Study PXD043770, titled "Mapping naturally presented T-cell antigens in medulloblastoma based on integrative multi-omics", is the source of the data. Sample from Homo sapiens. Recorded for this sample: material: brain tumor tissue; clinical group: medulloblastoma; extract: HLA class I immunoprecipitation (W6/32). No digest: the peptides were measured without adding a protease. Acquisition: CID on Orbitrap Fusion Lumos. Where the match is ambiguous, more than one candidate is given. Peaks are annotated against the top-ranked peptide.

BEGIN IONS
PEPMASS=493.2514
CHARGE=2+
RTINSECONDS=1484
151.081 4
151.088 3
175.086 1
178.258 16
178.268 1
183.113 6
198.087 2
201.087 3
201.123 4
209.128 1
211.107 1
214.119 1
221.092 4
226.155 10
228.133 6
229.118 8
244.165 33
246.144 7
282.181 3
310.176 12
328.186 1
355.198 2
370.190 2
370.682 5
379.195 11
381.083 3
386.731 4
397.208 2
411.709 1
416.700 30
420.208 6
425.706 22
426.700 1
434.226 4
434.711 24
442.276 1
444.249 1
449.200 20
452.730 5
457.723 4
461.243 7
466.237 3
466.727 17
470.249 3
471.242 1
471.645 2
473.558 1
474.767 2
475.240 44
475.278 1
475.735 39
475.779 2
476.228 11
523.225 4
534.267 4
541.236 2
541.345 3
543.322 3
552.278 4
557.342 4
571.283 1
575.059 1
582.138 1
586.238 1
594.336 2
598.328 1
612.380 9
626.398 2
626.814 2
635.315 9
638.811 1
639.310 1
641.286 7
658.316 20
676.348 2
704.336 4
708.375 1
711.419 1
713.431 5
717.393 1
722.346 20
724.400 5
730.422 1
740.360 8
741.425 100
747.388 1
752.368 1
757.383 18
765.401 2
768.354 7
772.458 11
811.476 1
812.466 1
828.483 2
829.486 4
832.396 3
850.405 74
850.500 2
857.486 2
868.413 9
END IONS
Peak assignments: 246.14 (y2); 434.23 (y4); 571.28 (y5); 658.32 (y6); 757.38 (y7); 379.20 (y7 2+); 229.12 (b2); 328.19 (b3); 552.28 (b5); 740.36 (b7); 370.68 (b7 2+); 868.41 (b8); 434.71 (b8 2+); 228.13 (y2-H2O); 641.29 (y6-NH3); 370.19 (y7-H2O 2+); 211.11 (b2-H2O); 310.18 (b3-H2O); 397.21 (b4-H2O); 534.27 (b5-H2O); 635.32 (b6-H2O); 722.35 (b7-H2O); 850.41 (b8-H2O); 425.71 (b8-H2O 2+); 201.12 (a2)
Interpretation: EVVSHTSQV
Assignment confidence: 99%
Modified residues: none | Chemical formula: C41H68N12O16 | Monoisotopic mass: 984.4876 Da | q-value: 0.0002 | Species: Homo sapiens | Stretches of unproven order: E1-V2, T6-S7